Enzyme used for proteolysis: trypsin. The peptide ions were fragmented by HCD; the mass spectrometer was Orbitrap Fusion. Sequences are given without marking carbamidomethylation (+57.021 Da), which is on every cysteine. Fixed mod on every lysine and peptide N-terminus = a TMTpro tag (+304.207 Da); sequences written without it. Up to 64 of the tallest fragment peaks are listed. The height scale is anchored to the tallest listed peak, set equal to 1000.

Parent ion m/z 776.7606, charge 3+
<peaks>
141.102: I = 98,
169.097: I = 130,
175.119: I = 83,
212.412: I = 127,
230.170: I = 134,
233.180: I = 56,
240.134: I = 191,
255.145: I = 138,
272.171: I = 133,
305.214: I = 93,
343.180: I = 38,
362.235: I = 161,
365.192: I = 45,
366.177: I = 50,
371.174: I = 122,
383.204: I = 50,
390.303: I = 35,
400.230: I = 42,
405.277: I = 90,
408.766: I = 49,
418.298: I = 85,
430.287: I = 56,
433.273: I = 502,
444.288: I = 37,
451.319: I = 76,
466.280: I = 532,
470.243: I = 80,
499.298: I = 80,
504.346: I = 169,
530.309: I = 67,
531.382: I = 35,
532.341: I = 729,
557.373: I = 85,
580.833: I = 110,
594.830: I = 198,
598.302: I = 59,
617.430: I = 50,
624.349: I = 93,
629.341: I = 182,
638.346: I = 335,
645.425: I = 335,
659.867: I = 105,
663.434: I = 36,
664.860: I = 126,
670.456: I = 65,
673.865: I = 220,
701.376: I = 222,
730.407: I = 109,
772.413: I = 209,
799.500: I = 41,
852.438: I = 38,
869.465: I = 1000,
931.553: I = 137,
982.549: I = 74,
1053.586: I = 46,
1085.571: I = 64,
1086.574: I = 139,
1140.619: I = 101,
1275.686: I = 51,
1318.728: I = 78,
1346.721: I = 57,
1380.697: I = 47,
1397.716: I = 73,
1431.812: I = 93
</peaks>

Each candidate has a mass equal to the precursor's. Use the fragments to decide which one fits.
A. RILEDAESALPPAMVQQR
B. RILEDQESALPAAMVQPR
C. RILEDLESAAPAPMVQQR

Candidate B: RILEDQESALPAAMVQPR.

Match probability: 0.99
Ion assignments:
141.102  int PA-CO
169.097  int PA
175.119  y1
240.134  int PAA
255.145  y2-NH3
272.171  y2
305.214  cleaved tag
371.174  int PAAM
383.204  y3-NH3
400.230  y3
408.766  b4++
466.280  b5++
470.243  int PAAMV
499.298  y4
530.309  b6++
557.373  b2-NH3
594.830  b7++
598.302  int PAAMVQ
629.341  b8-H2O++
638.346  b8++
664.860  b9-H2O++
670.456  b3-NH3
673.865  b9++
701.376  y6
730.407  b10++
772.413  y7
799.500  b4-NH3
852.438  y8-NH3
869.465  y8
931.553  b5
982.549  y9
1053.586  y10
1140.619  y11
1275.686  b8
1318.728  a9
1346.721  b9
1380.697  y13-NH3
1397.716  y13